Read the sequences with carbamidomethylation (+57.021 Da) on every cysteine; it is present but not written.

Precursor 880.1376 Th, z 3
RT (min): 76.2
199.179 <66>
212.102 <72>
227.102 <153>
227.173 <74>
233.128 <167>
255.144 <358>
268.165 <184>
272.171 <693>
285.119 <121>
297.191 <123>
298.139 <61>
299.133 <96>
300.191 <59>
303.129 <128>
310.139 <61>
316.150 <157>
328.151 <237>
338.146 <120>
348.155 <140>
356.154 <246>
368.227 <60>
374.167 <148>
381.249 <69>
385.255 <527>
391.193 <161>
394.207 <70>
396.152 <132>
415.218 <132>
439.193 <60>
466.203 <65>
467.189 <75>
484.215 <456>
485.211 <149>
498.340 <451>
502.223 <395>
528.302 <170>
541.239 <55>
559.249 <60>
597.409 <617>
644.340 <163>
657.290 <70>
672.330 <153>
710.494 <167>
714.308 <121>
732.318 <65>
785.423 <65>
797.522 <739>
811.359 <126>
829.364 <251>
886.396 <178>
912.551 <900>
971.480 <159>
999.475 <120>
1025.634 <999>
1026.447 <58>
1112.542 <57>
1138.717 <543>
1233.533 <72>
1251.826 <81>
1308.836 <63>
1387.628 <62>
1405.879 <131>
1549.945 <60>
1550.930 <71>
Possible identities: {"TGGSAQPETPYSGPGLLIDSLVLLPR": "99%"}
Modified residues: none
Molecular formula: C118H192N30O38
Error: -3.9 ppm
Matched intensity: 78%
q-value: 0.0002
Protein match: Laminin subunit beta-2 (LAMB2, P55268)
Species: Homo sapiens
Precursor neutral mass: 2637.391 Da
Peak annotations:
1025.634  y9
912.551  y8
797.522  y7
272.171  y2
597.409  y5
1138.717  y10
385.255  y3
484.215  b6-18
498.340  y4
502.223  b6
255.144  y2-17
829.364  b9
356.154  b5-18
328.151  internal-PET
268.165  internal-PGL
710.494  y6
316.150  internal-IDS
227.102  internal-PE
374.167  b5
348.155  internal-PYS
415.218  internal-DSLV
1405.879  y13
303.129  b4
811.359  b9-18
285.119  b4-18
299.133  internal-SGPG
227.173  internal-LL
1233.533  b13
212.102  internal-GPG
381.249  internal-PGLL
199.179  internal-LL-28
1308.836  y12
298.139  internal-IDS-18
310.139  internal-PET-18
1549.945  y15
368.227  y3-17
559.249  internal-PYSGPG
300.191  internal-SLV

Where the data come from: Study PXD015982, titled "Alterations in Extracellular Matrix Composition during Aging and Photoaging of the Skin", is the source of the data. Source species: Homo sapiens. Experimental condition: material: skin, forearm (sun-exposed). Digested with trypsin. MS/MS acquired on LTQ Orbitrap Velos.